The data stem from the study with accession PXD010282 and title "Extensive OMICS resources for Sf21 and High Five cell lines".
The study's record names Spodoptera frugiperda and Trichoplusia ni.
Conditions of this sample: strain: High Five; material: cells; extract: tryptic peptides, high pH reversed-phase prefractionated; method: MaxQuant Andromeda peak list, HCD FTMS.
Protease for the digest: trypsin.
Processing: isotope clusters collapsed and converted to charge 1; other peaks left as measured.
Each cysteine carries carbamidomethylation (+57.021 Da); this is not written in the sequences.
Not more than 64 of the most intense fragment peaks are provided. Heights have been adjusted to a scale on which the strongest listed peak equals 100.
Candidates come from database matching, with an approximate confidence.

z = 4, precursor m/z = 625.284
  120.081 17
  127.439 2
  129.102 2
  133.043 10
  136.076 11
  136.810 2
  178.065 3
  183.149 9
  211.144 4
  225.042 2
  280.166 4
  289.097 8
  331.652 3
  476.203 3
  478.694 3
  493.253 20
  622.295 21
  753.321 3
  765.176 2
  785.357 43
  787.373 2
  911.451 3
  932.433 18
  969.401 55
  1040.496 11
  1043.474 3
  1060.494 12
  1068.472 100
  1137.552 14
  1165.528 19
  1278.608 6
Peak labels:
y4 493.253
y5 622.295
y6 785.357
y7 932.433
y8 1060.494
b6 753.321
b8 969.401
b9 1068.472
b10 1165.528
b11 1278.608
y8-NH3 1043.474
b8-H2O++ 476.203
internal-PI-CO 183.149
internal-PI 211.144
internal-CQ 289.097
immonium F 120.081
immonium C(cam) 133.043
immonium Y 136.076
Possible sequences: {"DRHETNSEVPICQFYEGFNR": 0.99}
Theoretical neutral mass: 2497.1081 Da
Share of listed intensity explained: 88%
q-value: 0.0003
Protein match: General transcription and DNA repair factor IIH helicase subunit XPD (LOC113493797, A0A7E5VH90)
Organism: Trichoplusia ni
Order not shown by the fragments: D1-N6, S7-E8, G17-R20